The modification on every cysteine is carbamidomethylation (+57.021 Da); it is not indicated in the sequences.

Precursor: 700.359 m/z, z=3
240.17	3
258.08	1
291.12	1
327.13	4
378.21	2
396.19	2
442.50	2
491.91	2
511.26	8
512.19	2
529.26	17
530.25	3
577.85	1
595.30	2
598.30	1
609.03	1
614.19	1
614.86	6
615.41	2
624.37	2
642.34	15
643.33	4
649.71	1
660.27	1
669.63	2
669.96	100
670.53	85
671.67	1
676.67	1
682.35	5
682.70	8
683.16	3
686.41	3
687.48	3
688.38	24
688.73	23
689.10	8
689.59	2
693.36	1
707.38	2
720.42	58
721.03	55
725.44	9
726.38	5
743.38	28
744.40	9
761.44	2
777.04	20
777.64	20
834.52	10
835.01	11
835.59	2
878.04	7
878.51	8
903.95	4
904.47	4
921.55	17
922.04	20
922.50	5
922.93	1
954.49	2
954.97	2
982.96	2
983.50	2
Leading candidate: EQSSDLTPSGDVSPVKPLSR [90%]
Modifications: none
Calculated monoisotopic mass: 2098.0542 Da
Matched intensity: 45%
Bond coverage: 6 of 19
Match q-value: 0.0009
What each peak is: 240.17 b2-H2O; 327.13 b3-H2O; 529.26 b5-H2O; 642.34 b6-H2O; 643.33 b6-H2O iso1; 669.96 y13++; 682.35 y6-NH3; 720.42 y14++; 743.38 b7-H2O; 744.40 b7-H2O iso1; 761.44 b7; 777.04 y15++; 834.52 y16++; 878.04 y17++; 921.55 y18++

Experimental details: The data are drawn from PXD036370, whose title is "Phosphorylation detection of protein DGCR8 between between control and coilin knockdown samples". Species: Homo sapiens. Protease for the digest: trypsin. The spectra come from Orbitrap Fusion, and fragmentation was by CID. The fragment scans are low resolution (about ±0.5 m/z).